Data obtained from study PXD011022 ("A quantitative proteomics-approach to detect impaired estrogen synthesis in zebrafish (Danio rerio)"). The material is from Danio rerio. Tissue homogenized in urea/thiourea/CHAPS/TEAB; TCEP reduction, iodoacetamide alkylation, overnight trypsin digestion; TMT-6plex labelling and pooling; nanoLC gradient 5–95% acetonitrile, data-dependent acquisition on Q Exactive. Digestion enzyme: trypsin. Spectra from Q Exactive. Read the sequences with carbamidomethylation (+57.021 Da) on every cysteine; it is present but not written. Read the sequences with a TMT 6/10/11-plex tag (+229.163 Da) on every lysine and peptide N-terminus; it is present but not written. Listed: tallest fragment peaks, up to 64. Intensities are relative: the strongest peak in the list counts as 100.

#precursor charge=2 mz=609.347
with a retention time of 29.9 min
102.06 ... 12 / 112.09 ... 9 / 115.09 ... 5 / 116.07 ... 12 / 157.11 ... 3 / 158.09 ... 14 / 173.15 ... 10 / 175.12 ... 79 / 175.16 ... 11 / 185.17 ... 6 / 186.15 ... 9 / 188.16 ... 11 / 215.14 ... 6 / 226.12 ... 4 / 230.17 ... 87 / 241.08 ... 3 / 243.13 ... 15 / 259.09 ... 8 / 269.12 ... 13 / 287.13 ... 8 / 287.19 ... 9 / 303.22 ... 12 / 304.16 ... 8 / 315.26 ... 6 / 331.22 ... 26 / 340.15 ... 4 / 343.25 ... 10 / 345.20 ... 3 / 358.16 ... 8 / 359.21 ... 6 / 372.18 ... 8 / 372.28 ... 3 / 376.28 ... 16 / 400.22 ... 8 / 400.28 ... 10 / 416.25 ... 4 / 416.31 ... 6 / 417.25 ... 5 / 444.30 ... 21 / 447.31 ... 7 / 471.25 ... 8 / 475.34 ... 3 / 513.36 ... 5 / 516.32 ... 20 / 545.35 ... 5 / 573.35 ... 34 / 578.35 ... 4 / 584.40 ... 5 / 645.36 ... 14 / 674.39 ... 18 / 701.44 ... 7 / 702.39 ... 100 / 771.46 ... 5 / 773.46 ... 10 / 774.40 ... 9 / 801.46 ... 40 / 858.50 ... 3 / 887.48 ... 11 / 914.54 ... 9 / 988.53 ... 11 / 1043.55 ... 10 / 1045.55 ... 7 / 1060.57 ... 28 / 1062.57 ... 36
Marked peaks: 175.12 -> y1; 304.16 -> y2; 417.25 -> y3; 516.32 -> y4; 645.36 -> y5; 774.40 -> y6; 887.48 -> y7; 331.22 -> b1; 444.30 -> b2; 573.35 -> b3; 702.39 -> b4; 801.46 -> b5; 914.54 -> b6; 157.11 -> y1-H2O; 158.09 -> y1-NH3; 287.13 -> y2-NH3; 400.22 -> y3-NH3; 303.22 -> a1; 416.31 -> a2; 545.35 -> a3; 674.39 -> a4; 773.46 -> a5; 215.14 -> internal-IE-CO; 241.08 -> internal-EE-H2O; 243.13 -> internal-IE; 259.09 -> internal-EE; 340.15 -> internal-EEV-H2O; 358.16 -> internal-EEV; 372.18 -> internal-IEE; 471.25 -> internal-IEEV; 102.06 -> immonium E; 112.09 -> immonium R-NH3; 230.17 -> cleaved tag
Best match: TIEEVIER
Confidence in the match: 99%
Mods: only the fixed ones
Elemental formula: C50[13C]4H93N12[15N]O18
Explained intensity: 69%
Bonds covered: 7 of 7
Order not fixed by the main ion series: none